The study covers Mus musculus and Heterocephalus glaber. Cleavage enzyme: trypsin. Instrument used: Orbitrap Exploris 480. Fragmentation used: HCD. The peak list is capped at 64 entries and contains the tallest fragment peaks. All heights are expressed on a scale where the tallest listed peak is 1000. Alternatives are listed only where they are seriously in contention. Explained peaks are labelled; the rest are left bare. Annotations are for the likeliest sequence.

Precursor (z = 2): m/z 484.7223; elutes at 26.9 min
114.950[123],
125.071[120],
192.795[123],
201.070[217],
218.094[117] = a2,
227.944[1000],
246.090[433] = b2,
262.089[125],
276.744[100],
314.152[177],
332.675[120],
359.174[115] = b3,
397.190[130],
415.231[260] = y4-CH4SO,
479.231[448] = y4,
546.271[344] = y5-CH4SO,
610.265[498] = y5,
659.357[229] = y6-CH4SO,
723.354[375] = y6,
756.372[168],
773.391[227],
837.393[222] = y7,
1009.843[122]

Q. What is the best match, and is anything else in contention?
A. {"MNLMNM[Oxidation]AK": "very likely, 95%"}

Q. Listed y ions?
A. y4, y5, y6 and y7.

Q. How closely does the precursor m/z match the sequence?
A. Compared with the calculated m/z (484.7217), the error amounts to +1.2 ppm.